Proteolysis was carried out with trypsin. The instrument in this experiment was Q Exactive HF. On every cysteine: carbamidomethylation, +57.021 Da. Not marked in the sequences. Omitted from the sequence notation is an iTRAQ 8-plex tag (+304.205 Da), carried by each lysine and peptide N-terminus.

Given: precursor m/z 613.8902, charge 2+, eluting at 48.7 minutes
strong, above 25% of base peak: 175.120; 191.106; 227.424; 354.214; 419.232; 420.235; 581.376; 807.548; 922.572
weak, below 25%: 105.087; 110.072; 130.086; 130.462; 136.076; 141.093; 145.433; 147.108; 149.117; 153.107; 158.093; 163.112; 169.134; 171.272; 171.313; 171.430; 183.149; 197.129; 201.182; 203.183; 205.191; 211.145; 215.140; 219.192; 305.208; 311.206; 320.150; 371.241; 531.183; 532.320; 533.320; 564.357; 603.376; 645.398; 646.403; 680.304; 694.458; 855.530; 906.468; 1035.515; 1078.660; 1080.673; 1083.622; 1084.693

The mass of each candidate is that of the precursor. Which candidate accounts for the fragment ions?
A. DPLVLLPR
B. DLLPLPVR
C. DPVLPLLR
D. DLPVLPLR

The answer is DLLPLPVR, option B.

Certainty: 0.95
Explained peaks:
175.12	y1
371.24	y3
581.38	y5
694.46	y6
807.55	y7
420.24	b1
533.32	b2
646.40	b3
158.09	y1-17
354.21	y3-17
564.36	y5-17